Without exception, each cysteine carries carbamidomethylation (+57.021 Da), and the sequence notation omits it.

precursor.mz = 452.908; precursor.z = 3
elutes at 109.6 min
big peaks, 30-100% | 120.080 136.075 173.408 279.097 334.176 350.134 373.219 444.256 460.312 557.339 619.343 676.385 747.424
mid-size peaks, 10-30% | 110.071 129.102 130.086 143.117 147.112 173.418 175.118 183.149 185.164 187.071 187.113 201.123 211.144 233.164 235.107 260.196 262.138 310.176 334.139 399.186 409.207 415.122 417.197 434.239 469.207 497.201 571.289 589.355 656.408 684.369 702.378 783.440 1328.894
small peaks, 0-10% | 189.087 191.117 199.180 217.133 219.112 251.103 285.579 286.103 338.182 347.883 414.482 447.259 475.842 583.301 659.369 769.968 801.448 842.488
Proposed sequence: YDAFLASESLIK
Assignment confidence: 99%
Modifications: none; Calculated mass: 1355.6973 Da; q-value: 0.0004; Protein match: Large ribosomal subunit protein uL1 (RPL10A, P62906); Neutral mass: 1355.702 Da; Order taken from the database: Y1-D2, S9-L10
Explained peaks: [(120.080, "imm(F)"), (129.102, "y1-H2O"), (130.086, "y1-NH3"), (136.075, "imm(Y)"), (147.112, "y1"), (251.103, "a2"), (260.196, "y2"), (279.097, "b2"), (334.139, "internal DAF"), (350.134, "b3"), (417.197, "internal SESL"), (460.312, "y4"), (469.207, "a4"), (497.201, "b4"), (589.355, "y5"), (676.385, "y6"), (747.424, "y7"), (842.488, "y8-H2O")]

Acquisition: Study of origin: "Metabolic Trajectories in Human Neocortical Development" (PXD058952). Sample: Homo sapiens. Proteolysis was carried out with trypsin. Peptides were fragmented with HCD and the spectra were recorded on Orbitrap Fusion.